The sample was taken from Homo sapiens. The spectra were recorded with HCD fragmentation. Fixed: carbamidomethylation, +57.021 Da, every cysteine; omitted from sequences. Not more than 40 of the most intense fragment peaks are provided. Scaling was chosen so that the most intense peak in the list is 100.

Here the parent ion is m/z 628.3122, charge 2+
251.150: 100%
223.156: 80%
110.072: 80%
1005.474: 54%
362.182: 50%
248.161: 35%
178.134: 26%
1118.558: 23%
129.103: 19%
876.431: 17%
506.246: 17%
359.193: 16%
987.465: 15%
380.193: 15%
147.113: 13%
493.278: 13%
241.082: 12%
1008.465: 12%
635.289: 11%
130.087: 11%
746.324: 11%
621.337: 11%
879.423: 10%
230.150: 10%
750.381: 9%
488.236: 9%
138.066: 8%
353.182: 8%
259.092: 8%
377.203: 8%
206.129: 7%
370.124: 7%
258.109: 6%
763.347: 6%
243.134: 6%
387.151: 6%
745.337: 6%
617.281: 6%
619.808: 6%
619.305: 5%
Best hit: HLEIQEEETK, high, 99%
Elemental formula: C53H86N14O21; Theoretical neutral mass: 1254.6092 Da; Bond coverage: 9 of 9; Taxon: Homo sapiens; Observed mass: 1254.610 Da
Peaks accounted for: {"110.072": "imm H", "129.103": "y1-18", "130.087": "y1-17", "147.113": "y1", "223.156": "a2", "230.150": "y2-18", "241.082": "internal-EE-18", "243.134": "internal-LE", "248.161": "y2", "251.150": "b2", "258.109": "internal-QE", "259.092": "internal-EE", "359.193": "y3-18", "362.182": "b3-18", "377.203": "y3", "380.193": "b3", "387.151": "internal-QEE", "488.236": "y4-18", "493.278": "b4", "506.246": "y4", "617.281": "y5-18", "619.305": "prec-18(2+)", "619.808": "prec-18(2+) 13C", "621.337": "b5", "635.289": "y5", "745.337": "y6-18", "746.324": "y6-17", "750.381": "b6", "763.347": "y6", "876.431": "y7", "879.423": "b7", "987.465": "y8-18", "1005.474": "y8", "1008.465": "b8", "1118.558": "y9"}